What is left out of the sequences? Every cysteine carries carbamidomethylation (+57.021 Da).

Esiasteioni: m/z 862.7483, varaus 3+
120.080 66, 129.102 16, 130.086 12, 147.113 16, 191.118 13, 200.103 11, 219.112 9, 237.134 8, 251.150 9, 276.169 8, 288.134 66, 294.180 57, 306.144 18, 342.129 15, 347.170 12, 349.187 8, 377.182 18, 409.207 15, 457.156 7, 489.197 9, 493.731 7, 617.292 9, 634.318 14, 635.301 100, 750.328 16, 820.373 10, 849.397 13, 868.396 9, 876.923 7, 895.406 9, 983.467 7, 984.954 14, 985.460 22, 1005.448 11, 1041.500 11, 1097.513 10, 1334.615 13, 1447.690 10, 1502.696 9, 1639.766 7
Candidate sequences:
* GTFAQLSELHCDKLHVDPEN[Deamidated]FK, probability 99%
Residues the ladder does not order: G1-F3, S7-E8, C11-L14, P18-E19
Labelled peaks:
635.30	y5
120.08	imm(F)
288.13	b3-H2O
294.18	y2
985.46	y16++ isotope
377.18	b4
306.14	b3
147.11	y1
129.10	y1-H2O
750.33	y6
342.13	internal DPE
409.21	y3
984.95	y16++
191.12	internal FA-CO
849.40	y7
347.17	internal FAQ
130.09	y1-NH3
1041.50	y17++
200.10	internal AQ
820.37	y13++
617.29	y5-H2O
1502.70	y12
489.20	internal PEN[Deamidated]F
219.11	internal FA
251.15	internal LH
276.17	y2-H2O
349.19	a4
237.13	internal HV
493.73	y8++
876.92	y14++
457.16	internal DPEN[Deamidated]

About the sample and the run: This sample is of Homo sapiens origin. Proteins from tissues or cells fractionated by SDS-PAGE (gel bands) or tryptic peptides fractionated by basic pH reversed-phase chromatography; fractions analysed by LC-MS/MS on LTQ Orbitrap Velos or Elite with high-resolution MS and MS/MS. Sample details: clinical group: histologically normal; time: fetal; material: heart; extract: basic reversed-phase peptide fractionation; method: basic reversed-phase fractionation, LTQ Orbitrap Elite; fraction: 02. Proteolytic enzyme: trypsin. Fragmentation: HCD.